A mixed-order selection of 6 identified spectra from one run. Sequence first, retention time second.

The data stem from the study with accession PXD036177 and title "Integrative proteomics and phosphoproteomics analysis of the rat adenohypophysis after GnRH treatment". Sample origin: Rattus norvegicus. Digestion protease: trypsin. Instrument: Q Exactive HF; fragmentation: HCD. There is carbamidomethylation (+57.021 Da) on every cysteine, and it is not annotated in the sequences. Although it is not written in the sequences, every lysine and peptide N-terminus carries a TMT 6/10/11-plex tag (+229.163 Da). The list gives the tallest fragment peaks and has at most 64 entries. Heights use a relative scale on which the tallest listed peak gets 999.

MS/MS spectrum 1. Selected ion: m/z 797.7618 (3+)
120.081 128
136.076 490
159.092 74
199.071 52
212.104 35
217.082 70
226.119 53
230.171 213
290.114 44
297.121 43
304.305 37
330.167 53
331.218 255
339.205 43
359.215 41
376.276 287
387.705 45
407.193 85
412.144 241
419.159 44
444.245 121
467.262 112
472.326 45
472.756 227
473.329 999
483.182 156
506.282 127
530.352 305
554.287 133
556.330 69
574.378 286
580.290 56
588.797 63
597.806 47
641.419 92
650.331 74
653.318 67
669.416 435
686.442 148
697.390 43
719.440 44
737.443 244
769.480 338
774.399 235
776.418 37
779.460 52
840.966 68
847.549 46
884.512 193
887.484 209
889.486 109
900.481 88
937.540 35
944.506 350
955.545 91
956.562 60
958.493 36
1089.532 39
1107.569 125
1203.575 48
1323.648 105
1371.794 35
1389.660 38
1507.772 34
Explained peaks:
376.276 y(1)
473.329 y(2)
574.378 y(3)
737.443 y(4)
884.512 y(5)
955.545 y(6)
359.215 b(1)
506.282 b(2)
774.399 b(5)
887.484 b(6)
944.506 b(7)
1107.569 b(8)
1323.648 b(10)
1507.772 b(12)
937.540 y(6)-H2O
331.218 a(1)
199.071 int. SE-H2O
217.082 int. SE
330.167 int. SEL
120.081 F immonium
136.076 Y immonium
230.171 intact tag
Assignment: EFPGNLGYSELAFYTPK
Assignment confidence: secure
Runners-up: none close
Elution time: 49.9 minutes

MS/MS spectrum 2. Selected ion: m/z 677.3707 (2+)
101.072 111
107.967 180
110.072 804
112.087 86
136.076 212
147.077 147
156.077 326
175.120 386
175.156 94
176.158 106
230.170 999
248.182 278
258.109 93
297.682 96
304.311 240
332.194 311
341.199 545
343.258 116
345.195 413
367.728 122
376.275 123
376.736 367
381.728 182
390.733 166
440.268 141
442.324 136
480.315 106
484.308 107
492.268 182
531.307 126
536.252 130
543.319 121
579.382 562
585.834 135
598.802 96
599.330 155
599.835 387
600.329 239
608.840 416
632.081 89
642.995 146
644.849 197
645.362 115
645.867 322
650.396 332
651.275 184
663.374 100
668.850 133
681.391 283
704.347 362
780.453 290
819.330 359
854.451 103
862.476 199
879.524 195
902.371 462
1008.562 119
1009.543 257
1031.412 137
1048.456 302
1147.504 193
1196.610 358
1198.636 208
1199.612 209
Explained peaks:
156.077 y(1)
650.396 y(3)
862.476 y(5)
1009.543 y(6)
345.195 b(1)
492.268 b(2)
704.347 b(4)
531.307 b(5) 2+
599.835 b(6) 2+
110.072 H immonium
230.170 intact tag
Assignment: DFPDKHH
Assignment confidence: probable
Runners-up: none close
Elution time: 16.0 minutes

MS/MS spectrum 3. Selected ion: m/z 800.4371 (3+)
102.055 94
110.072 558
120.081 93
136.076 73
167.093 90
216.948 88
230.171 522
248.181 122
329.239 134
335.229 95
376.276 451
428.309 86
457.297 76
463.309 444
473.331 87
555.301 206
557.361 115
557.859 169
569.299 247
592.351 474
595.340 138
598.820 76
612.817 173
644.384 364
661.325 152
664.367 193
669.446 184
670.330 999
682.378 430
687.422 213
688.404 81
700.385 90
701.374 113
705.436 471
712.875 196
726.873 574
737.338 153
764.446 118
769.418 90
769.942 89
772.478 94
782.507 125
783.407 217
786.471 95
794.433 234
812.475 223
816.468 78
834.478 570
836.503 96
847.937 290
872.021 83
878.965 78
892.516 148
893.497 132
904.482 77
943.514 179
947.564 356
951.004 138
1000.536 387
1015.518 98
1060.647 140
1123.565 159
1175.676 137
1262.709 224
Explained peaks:
376.276 y(1)
463.309 y(2)
592.351 y(3)
705.436 y(4)
834.478 y(5)
947.564 y(6)
1060.647 y(7)
1175.676 y(8)
1262.709 y(9)
700.385 y(10) 2+
329.239 b(1)
428.309 b(2)
644.384 b(4)
812.475 b(6)
943.514 b(7)
1000.536 b(8)
569.299 b(9) 2+
612.817 b(10) 2+
670.330 b(11) 2+
726.873 b(12) 2+
847.937 b(14) 2+
904.482 b(15) 2+
687.422 y(4)-H2O
688.404 y(4)-NH3
816.468 y(5)-H2O
661.325 b(11)-H2O 2+
794.433 precursor-H2O 3+
102.055 E immonium
110.072 H immonium
230.171 intact tag
Assignment: VVSEPAMGHSDLLELESK
Assignment confidence: secure
Runners-up: none close
Elution time: 44.5 minutes

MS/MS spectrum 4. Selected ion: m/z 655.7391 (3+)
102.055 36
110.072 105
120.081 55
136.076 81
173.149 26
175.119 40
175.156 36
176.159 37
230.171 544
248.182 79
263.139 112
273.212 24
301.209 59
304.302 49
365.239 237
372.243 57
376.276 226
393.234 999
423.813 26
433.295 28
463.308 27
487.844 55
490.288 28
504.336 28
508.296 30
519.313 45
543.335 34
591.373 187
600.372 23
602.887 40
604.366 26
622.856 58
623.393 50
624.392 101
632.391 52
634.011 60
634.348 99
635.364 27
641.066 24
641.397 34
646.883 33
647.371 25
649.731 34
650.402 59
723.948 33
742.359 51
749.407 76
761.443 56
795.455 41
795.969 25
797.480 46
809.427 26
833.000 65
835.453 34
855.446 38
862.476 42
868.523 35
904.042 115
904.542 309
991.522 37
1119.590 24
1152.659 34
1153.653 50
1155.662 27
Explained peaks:
376.276 y(1)
423.813 y(3) 2+
487.844 y(4) 2+
602.887 y(6) 2+
723.948 y(8) 2+
797.480 y(9) 2+
833.000 y(10) 2+
301.209 b(1)
372.243 b(2)
519.313 b(3)
632.391 b(4)
761.443 b(5)
862.476 b(6)
991.522 b(7)
1119.590 b(8)
795.455 b(10) 2+
273.212 a(1)
649.731 precursor-H2O 3+
102.055 E immonium
120.081 F immonium
230.171 intact tag
Assignment: AAFLETEQLKK
Assignment confidence: secure
Runners-up: none close
Elution time: 39.9 minutes

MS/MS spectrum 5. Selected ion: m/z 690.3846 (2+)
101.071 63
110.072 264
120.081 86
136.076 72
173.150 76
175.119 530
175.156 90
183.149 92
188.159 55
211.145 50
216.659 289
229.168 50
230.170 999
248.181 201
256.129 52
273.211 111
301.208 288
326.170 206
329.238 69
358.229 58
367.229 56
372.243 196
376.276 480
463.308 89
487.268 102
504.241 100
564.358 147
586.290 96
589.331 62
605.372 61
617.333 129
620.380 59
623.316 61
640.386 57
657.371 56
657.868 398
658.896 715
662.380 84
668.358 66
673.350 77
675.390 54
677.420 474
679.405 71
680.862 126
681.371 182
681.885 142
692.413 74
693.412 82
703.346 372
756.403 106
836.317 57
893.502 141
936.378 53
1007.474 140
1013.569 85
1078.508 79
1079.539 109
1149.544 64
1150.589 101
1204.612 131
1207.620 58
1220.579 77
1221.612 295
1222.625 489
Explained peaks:
376.276 y(1)
677.420 y(4)
893.502 y(6)
301.208 b(1)
358.229 b(2)
487.268 b(3)
703.346 b(5)
273.211 a(1)
681.371 precursor-H2O 2+
120.081 F immonium
230.170 intact tag
Assignment: AGETDGPFK
Assignment confidence: secure
Runners-up: none close
Elution time: 27.4 minutes

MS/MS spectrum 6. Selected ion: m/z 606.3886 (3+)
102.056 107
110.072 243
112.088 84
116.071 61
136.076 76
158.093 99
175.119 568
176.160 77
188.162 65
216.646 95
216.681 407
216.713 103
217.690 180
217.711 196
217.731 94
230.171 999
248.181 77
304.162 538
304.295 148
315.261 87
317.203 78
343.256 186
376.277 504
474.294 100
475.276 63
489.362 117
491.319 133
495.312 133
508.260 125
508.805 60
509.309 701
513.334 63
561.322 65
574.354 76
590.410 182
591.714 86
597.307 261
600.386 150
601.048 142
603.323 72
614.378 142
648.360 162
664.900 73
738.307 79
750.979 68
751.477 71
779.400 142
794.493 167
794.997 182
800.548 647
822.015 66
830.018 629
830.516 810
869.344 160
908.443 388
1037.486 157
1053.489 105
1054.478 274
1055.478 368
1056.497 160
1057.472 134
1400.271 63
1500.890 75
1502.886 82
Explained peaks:
376.277 y(1)
489.362 y(2)
590.410 y(3)
800.548 y(5)
750.979 y(10) 2+
317.203 b(1)
475.276 b(3)
603.323 b(4)
509.309 b(6) 2+
614.378 b(8) 2+
664.900 b(9) 2+
600.386 precursor-H2O 3+
230.171 intact tag
751.477 y(10) 2+ iso1
Assignment: SSAQGKPLTLK
Assignment confidence: secure
Runners-up: none close
Likely interfering peptide: LMSSMEER/2 at m/z 606.30, with y(1) 175.119, y(2) 304.162, b(2) 474.294, b(4) 648.360, y(6) 738.307, b(5) 779.400, b(6) 908.443, b(7) 1037.486
Elution time: 28.6 minutes